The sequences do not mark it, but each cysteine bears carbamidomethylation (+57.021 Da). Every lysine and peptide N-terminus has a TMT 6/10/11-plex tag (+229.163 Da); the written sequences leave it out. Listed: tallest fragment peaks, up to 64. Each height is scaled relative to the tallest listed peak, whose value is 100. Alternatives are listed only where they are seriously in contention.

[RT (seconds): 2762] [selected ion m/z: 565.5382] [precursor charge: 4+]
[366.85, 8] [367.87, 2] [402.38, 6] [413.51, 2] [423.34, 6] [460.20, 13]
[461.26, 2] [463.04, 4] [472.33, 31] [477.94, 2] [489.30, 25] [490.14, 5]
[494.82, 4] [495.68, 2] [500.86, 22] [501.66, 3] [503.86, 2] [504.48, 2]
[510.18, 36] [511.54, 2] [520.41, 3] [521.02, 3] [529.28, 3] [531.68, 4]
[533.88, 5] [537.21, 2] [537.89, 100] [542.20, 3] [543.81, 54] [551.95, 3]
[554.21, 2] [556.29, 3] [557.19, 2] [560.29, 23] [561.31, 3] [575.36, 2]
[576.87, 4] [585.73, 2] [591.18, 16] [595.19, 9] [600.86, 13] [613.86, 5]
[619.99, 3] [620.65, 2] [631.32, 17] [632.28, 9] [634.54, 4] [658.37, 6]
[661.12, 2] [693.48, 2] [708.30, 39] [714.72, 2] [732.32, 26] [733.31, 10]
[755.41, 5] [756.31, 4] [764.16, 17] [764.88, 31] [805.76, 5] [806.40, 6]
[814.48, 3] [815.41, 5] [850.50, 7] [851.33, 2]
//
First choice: DDDRNGHIDFITAASNLR
Match confidence: very strong, 99%
PTMs: only the fixed ones | Monoisotopic mass: 2258.1243 Da | Precursor error: -0.3 ppm | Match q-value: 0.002 | Taxon: Mus musculus | Residues whose order the peaks leave open: D1-D2, D3-I11, S15-R18
What each peak is: y7++ (366.85) | b2 (460.20) | b2 isotope (461.26) | y13+++ or b10+++ (472.33) | y4 (489.30) | y4 isotope (490.14) | b11+++ or y14+++ (510.18) | b12+++ (543.81) | y5 (560.29) | y5 isotope (561.31) | b14+++ (591.18) | y16+++ (600.86) | y6 (631.32) | y6 isotope (632.28) | b10++ or y13++ (708.30) | y7 (732.32) | y7 isotope (733.31)

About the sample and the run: Organisms in this study: Homo sapiens and Mus musculus. Sample details: material: sorted blood reticulocytes; method: TMT multiplexed, SPS-MS3 with FAIMS; fraction: BPRP fraction 12. Protein digestion was performed with trypsin. The peptide ions were fragmented by CID. Fragments were measured at unit resolution, so match them within 0.5 m/z.